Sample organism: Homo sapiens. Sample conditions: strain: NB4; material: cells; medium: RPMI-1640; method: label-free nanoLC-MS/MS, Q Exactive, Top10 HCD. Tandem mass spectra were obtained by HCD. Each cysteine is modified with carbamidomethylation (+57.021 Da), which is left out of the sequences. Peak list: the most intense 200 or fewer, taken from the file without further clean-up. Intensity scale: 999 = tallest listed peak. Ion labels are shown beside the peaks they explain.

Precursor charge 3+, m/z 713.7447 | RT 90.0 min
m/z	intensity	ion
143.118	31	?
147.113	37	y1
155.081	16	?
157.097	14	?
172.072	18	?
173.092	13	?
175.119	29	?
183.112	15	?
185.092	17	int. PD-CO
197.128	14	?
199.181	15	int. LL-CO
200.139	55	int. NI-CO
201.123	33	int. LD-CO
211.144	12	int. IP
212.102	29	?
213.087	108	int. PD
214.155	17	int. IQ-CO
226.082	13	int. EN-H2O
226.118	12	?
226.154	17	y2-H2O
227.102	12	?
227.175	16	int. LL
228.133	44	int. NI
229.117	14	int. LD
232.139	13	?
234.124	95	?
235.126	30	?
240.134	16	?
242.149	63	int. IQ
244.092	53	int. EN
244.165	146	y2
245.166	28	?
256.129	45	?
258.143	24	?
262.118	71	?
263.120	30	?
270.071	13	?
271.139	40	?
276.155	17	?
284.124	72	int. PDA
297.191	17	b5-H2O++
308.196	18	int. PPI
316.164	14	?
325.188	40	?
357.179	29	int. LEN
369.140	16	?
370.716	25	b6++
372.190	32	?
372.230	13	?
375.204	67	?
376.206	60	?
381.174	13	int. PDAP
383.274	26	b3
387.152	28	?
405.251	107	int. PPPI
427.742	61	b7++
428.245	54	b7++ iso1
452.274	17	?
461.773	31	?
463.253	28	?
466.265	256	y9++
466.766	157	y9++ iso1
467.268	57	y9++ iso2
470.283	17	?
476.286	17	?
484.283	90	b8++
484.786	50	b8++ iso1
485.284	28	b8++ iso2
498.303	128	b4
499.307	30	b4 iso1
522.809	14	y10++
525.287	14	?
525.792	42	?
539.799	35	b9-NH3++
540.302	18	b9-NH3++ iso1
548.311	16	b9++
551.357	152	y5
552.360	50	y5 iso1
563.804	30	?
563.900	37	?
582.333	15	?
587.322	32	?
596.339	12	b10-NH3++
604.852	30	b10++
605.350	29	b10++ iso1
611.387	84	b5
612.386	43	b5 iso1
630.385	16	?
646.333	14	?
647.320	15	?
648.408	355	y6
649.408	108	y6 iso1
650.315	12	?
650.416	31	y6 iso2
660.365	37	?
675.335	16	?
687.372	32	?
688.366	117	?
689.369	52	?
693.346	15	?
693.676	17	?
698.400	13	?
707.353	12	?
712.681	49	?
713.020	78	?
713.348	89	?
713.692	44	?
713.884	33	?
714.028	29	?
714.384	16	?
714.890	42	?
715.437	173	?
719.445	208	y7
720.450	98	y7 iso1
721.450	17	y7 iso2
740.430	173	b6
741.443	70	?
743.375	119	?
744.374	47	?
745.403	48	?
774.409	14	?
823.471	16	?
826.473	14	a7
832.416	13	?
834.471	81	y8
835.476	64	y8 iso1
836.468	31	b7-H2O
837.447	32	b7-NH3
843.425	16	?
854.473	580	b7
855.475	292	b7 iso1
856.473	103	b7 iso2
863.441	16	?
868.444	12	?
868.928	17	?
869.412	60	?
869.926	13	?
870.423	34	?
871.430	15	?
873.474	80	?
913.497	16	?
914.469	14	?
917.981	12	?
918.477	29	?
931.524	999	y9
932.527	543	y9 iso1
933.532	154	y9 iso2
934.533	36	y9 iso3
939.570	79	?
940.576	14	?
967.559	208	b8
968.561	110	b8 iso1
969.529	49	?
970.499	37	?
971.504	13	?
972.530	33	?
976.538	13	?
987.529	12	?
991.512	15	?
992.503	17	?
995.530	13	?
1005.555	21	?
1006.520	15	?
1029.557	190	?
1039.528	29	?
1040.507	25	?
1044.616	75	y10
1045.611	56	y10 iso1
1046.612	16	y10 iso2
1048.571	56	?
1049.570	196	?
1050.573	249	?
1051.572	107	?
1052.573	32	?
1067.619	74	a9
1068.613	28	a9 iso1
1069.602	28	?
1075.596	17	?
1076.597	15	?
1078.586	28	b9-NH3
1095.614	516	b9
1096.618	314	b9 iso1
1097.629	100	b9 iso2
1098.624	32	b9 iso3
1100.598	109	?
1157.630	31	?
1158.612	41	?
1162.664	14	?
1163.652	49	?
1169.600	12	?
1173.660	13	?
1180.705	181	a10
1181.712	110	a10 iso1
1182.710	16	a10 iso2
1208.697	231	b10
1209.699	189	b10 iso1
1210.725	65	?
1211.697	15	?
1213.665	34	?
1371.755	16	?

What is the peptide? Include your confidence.
RLLDLENIQIPDAPPPIPK
Assignment confidence: high